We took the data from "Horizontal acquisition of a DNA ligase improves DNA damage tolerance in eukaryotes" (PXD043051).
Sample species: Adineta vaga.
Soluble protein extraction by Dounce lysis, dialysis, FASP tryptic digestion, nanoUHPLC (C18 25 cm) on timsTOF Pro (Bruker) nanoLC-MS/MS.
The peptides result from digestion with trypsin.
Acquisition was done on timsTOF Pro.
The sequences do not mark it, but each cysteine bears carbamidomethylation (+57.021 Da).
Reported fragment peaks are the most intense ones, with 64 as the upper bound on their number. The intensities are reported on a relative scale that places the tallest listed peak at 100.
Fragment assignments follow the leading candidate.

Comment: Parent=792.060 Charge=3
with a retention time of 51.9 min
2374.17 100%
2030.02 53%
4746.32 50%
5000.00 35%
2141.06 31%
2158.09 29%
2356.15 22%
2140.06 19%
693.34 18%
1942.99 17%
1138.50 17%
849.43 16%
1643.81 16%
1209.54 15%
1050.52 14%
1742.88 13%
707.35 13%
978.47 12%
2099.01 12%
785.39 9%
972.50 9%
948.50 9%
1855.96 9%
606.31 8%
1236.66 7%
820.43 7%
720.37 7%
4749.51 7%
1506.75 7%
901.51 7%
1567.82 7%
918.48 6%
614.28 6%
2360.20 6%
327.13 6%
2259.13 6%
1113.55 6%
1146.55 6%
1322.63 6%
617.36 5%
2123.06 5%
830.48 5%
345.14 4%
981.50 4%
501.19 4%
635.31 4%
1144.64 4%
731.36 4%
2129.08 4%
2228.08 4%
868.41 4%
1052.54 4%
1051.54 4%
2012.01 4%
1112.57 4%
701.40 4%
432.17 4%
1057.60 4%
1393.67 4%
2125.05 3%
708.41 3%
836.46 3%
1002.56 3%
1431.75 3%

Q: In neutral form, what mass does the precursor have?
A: Result 2373.158 Da; calc: (m/z − 1.00728) × 3.

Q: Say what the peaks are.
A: y(5) (606.31) | y(6) +S (693.34) | y(8) +GV (849.43) | y(9) +E (978.47) | y(10) +C (1138.50) | y(11) +A (1209.54) | y(12) +L (1322.63) | y(13) +A (1393.67) | y(14) +I (1506.75) | y(15) +H (1643.81) | y(16) +V (1742.88) | y(17) +L (1855.96) | y(18) +S (1942.99) | y(19) +S (2030.02) | y(20) +Q (2158.09) | y(21) +T (2259.13) | b(3) +DTQ (345.14) | b(4) +S (432.17) | b(7) +SLV (731.36) | b(8) +H (868.41) | b(9) +I (981.50) | b(10) +A (1052.54) | b(12) +LA (1236.66) | b(20) (2099.01) | y(19)-H2O (2012.01) | y(20)-H2O (2140.06) | y(20)-NH3 (2141.06) | b(3)-H2O (327.13) | b(5)-H2O (501.19) | b(6)-H2O (614.28)

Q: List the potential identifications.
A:
1) DTQSSLVHIALACEGVSSKDEK | 99%

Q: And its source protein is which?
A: Ubiquinol cytochrome c reductase (B3G4T7), residues 185 to 206; the same sequence is also encoded elsewhere (other genes: 4).

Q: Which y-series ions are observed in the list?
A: y5, y6, y8, y9, y10, y11, y12, y13, y14, y15, y16, y17, y18, y19, y20 and y21.

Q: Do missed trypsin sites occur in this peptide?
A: Cleavage was missed after K19, for a total of 1.

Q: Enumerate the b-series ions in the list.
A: b3, b4, b7, b8, b9, b10, b12 and b20.